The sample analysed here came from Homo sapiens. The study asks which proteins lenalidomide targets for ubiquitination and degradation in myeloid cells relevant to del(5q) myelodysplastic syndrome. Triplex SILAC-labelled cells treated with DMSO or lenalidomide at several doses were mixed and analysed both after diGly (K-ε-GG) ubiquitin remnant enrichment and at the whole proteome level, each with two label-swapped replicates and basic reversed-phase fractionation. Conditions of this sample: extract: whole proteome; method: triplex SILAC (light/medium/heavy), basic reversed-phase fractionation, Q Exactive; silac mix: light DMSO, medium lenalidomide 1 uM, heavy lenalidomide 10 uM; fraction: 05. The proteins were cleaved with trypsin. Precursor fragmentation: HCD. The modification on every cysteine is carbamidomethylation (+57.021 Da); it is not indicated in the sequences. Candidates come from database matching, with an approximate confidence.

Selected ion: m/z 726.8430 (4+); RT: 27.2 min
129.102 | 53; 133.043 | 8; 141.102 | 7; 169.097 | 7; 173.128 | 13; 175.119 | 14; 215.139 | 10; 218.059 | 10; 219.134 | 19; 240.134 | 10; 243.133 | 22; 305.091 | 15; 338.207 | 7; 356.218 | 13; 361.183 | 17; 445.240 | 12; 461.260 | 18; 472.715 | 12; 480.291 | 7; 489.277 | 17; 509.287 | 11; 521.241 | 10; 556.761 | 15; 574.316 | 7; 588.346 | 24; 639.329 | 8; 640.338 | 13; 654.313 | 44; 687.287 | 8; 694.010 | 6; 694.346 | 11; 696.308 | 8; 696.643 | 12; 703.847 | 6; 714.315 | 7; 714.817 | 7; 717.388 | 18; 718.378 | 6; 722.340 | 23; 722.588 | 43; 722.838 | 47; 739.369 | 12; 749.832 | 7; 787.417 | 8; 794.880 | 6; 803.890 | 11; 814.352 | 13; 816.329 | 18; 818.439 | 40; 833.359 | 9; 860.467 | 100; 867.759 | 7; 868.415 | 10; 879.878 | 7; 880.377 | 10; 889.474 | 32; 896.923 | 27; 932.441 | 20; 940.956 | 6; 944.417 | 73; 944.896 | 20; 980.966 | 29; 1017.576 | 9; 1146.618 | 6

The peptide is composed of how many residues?
Residues: 26.

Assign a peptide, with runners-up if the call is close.
- CGSPREEKPAGEEAEMEKATEVKGER (prob. 99%)

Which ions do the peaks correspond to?
133.04 [a1] | 141.10 [internal PA-CO] | 169.10 [internal PA] | 175.12 [y1] | 218.06 [b2] | 305.09 [b3] | 361.18 [y3] | 445.24 [y8++] | 472.72 [b8++] | 489.28 [y4] | 509.29 [y9++] | 521.24 [b9++] | 556.76 [b10++] | 588.35 [y5] | 639.33 [y11++] | 640.34 [internal PREEK] | 654.31 [y18+++] | 687.29 [b6] | 696.31 [b19+++] | 696.64 [b19+++ isotope] | 703.85 [y12++] | 714.32 [b13++] | 714.82 [b13++ isotope] | 717.39 [y6] | 722.34 [precursor-H2O++++] | 722.59 [precursor-NH3++++] | 722.84 [precursor-NH3++++ isotope] | 739.37 [y13++] | 749.83 [b14++] | 794.88 [y14-H2O++] | 803.89 [y14++] | 814.35 [b15++] | 816.33 [b7] | 818.44 [y7] | 868.42 [y15++] | 879.88 [b16++] | 880.38 [b16++ isotope] | 889.47 [y8] | 896.92 [y16++] | 932.44 [y17++] | 944.42 [b8] | 980.97 [y18++] | 1017.58 [y9] | 1146.62 [y10]

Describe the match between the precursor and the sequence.
theoretical_mz=726.8420; error=+1.4 ppm.

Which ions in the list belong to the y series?
y1, y3, y4, y5, y6, y7, y8, y9, y10, y11, y12, y13, y14, y15, y16, y17 and y18.